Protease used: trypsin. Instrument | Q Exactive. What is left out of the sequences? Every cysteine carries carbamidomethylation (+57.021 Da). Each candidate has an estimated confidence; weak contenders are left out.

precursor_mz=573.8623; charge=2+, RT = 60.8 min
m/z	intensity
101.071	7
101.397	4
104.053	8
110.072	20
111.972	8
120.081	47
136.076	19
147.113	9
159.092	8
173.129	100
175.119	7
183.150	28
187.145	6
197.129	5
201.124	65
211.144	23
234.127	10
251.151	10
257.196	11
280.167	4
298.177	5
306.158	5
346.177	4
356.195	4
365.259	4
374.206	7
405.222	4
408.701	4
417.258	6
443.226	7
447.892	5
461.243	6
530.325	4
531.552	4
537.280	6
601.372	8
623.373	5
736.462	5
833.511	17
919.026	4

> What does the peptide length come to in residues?
Number of residues: 10.

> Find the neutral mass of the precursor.
The neutral mass is 1145.710 Da, from (m/z − 1.00728) × 2.

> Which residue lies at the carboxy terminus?
Residue: lysine (K).

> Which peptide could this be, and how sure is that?
TVLPIYSILK (99%)

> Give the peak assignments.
{"immonium Y": 136.076, "y1": 147.113, "a2": 173.129, "LP-CO internal": 183.150, "b2": 201.124, "LP internal": 211.144, "PIY internal": 374.206, "y7^2+": 417.258, "y5": 623.373, "y6": 736.462, "y7": 833.511}

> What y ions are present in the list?
y1, y5, y6 and y7.

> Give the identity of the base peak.
The ion a2 accounts for m/z 173.129: the first 2 residues (TV), charge 1+, minus CO.

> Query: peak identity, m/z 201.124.
Peak at m/z 201.124, assigned b2: the first 2 residues (TV), charge 1+.